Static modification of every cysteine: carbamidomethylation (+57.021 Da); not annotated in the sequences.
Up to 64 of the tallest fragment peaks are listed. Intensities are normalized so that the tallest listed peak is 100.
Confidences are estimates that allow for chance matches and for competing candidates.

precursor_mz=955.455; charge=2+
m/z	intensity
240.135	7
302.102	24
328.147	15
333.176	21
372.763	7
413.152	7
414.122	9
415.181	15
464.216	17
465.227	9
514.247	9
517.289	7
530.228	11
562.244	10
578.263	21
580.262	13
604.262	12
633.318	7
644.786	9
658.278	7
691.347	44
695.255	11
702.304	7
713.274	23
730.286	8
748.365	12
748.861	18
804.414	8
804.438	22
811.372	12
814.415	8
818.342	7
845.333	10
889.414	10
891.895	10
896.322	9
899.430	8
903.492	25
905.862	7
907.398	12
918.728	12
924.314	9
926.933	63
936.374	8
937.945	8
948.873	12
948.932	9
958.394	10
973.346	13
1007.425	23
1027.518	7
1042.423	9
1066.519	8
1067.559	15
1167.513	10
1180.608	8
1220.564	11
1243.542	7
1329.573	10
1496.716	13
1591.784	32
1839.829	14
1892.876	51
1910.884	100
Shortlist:
  DADINNSNYVILNMGEK (confidence 99%)
Formula: C80H128N22O30S
Calculated mass: 1908.8887 Da
Cleavages seen: 9 of 16
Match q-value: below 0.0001
Neutral mass: 1908.895 Da
Assignments:
y3: 333.176
y4: 464.216
y5: 578.263
y6: 691.347
y7: 804.438
y8: 903.492
y10: 1180.608
y13(2+): 748.365
b3: 302.102
b4: 415.181
b7: 730.286
b9: 1007.425
y14-17: 1591.784
y16-17(2+): 889.414
b7-17: 713.274
a7: 702.304
y13(2+) isotope: 748.861

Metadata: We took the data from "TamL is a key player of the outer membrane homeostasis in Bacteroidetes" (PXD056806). In terms of species, the sample is from Flavobacterium johnsoniae. Experimental condition: medium: CYE medium. Proteolysis: trypsin. The peptides were measured on timsTOF Pro.